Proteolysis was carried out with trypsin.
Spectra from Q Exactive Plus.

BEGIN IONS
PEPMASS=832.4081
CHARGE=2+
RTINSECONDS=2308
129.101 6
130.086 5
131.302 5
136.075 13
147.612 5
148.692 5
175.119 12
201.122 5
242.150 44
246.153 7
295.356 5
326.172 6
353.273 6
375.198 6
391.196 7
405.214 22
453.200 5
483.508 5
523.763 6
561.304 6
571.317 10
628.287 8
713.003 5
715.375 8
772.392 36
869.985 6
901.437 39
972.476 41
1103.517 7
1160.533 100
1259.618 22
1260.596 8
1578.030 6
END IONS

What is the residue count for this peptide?
17 residues.

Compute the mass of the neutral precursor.
1662.802 Da, where the mass equals 2 times (m/z − 1.00728).

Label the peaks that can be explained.
175.12 [y1] | 246.15 [y2] | 375.20 [y3] | 571.32 [y5] | 715.38 [y7] | 772.39 [y8] | 901.44 [y9] | 972.48 [y10] | 1103.52 [y11] | 1160.53 [y12] | 1259.62 [y13] | 242.15 [b3] | 405.21 [b4] | 561.30 [b6] | 326.17 [internal PVE] | 136.08 [Imm-Y]

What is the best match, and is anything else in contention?
GAIYVGMAEGGSPVEAR
Probability correct: 0.99

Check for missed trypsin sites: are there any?
It has none.

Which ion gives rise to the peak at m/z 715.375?
m/z 715.375 = y7; the last 7 residues (GSPVEAR), charge 1+.